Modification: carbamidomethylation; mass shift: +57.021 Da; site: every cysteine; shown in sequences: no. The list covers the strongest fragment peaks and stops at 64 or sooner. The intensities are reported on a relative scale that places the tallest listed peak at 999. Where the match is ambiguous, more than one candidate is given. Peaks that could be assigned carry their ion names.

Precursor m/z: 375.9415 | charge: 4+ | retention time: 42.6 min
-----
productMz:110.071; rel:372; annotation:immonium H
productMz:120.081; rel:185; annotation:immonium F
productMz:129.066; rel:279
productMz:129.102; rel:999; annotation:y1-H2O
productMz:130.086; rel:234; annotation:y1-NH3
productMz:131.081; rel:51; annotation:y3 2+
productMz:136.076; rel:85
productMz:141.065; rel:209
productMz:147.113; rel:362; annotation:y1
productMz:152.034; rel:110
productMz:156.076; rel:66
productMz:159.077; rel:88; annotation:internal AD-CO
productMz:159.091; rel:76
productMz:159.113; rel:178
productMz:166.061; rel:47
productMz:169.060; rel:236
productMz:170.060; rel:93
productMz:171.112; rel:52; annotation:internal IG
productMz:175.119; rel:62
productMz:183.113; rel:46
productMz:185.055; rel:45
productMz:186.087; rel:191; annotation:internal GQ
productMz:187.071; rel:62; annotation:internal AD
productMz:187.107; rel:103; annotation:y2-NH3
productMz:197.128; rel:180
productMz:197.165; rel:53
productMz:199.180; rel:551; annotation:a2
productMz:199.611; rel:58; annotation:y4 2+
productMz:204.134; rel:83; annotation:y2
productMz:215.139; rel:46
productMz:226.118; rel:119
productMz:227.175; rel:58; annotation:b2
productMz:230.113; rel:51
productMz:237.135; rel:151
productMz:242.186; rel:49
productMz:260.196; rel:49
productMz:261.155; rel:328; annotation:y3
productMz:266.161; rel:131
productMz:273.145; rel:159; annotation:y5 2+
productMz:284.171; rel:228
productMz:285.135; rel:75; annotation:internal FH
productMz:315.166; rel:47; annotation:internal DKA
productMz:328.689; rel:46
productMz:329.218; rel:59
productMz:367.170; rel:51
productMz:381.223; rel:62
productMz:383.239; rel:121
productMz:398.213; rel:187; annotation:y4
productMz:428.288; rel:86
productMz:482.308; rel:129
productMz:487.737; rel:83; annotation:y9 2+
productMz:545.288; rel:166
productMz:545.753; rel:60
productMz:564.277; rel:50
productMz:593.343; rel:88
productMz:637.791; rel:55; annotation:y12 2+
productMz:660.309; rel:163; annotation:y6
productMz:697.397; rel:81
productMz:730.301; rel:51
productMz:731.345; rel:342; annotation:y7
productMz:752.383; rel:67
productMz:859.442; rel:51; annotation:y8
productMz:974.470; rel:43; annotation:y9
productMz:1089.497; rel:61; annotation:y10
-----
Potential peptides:
  LIGQN[Deamidated]DKADFHGGK (moderate)
  LIGQ[Deamidated]NDKADFHGGK (very low)
The fragments leave the site open.

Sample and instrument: Digestion protease: trypsin. These spectra were measured on Q Exactive Plus.